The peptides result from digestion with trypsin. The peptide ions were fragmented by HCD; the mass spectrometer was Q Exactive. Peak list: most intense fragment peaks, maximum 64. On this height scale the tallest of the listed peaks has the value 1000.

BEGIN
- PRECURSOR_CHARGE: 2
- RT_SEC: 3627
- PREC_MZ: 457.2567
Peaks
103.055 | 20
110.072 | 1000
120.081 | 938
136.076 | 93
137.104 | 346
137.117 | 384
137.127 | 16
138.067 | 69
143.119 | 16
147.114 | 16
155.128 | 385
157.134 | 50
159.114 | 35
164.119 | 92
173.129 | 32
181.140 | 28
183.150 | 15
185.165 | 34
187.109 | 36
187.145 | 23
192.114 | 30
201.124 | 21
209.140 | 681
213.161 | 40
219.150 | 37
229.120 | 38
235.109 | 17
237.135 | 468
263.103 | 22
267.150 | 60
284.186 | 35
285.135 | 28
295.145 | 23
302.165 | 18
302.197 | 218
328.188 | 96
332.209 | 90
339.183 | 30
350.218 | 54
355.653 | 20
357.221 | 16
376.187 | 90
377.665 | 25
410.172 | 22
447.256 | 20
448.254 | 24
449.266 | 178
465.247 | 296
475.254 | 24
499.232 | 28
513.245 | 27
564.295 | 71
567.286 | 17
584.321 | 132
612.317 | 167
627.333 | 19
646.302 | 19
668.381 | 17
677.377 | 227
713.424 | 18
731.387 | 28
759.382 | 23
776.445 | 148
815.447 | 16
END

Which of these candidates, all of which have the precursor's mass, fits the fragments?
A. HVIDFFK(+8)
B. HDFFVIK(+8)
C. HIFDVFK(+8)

A, sequence HVIDFFK(+8).

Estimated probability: 99%
Assignments: 155.128 -> y1 | 302.197 -> y2 | 449.266 -> y3 | 564.295 -> y4 | 677.377 -> y5 | 776.445 -> y6 | 237.135 -> b2 | 350.218 -> b3 | 465.247 -> b4 | 612.317 -> b5 | 759.382 -> b6 | 137.117 -> y1-H2O | 284.186 -> y2-H2O | 332.209 -> b3-H2O | 209.140 -> a2 | 584.321 -> a5 | 731.387 -> a6 | 448.254 -> prec-H2O++ | 185.165 -> VI-CO internal | 201.124 -> ID-CO internal | 213.161 -> VI internal | 229.120 -> ID internal | 235.109 -> DF-CO internal | 263.103 -> DF internal | 267.150 -> FF-CO internal | 295.145 -> FF internal | 328.188 -> VID internal | 376.187 -> IDF internal | 410.172 -> DFF internal | 475.254 -> VIDF internal | 110.072 -> immonium H | 120.081 -> immonium F